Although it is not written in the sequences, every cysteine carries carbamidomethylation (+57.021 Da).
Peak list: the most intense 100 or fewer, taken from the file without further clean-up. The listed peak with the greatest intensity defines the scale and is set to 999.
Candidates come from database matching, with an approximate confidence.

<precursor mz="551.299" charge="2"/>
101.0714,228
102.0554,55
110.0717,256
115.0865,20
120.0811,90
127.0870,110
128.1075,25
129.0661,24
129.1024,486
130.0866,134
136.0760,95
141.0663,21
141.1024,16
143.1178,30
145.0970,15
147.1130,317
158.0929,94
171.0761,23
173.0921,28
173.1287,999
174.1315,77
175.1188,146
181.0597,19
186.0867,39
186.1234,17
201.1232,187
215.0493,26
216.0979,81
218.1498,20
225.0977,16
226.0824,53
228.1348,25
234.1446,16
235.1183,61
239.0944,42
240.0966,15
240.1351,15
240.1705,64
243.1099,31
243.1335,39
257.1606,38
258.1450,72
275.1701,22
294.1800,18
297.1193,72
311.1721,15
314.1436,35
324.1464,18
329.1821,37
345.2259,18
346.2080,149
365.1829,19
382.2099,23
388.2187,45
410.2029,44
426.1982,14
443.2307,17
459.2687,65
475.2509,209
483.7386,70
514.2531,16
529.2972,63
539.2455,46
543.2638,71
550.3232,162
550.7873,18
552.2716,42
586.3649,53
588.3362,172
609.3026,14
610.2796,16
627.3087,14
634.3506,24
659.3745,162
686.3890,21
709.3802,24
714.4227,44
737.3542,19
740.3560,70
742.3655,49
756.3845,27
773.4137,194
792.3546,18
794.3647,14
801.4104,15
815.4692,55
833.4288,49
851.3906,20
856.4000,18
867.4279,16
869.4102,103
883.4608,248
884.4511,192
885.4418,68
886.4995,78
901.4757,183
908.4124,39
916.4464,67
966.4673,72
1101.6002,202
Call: TVQNALEAQK [0.99]
Modifications: none | Formula: C46H80N14O17 | Explained intensity: 57% | Bonds covered: 8 of 9 | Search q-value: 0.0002 | Measured neutral mass: 1100.583 Da
Annotated peaks:
147.1130: y1
275.1701: y2
346.2080: y3
475.2509: y4
588.3362: y5
659.3745: y6
773.4137: y7
901.4757: y8
201.1232: b2
329.1821: b3
443.2307: b4
756.3845: b7
129.1024: y1-H2O
130.0866: y1-NH3
257.1606: y2-H2O
258.1450: y2-NH3
883.4608: y8-H2O
884.4511: y8-NH3
311.1721: b3-H2O
426.1982: b4-NH3
173.1287: a2
158.0929: int(NA-CO)
186.0867: int(NA)
228.1348: int(VQ)
243.1099: int(QN)
243.1335: int(LE)
314.1436: int(QNA)
101.0714: imm Q
102.0554: imm E
174.1315: a2 iso1

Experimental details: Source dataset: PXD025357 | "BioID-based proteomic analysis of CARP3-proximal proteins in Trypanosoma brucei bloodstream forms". In terms of species, the sample is from Trypanosoma brucei. Sample details: material: cells; time: bloodstream form. Peptides were produced with trypsin as the protease. Instrument for these spectra: Q Exactive. Peaks come from MaxQuant's processed lists, in which most multiply charged fragments are given as 1+.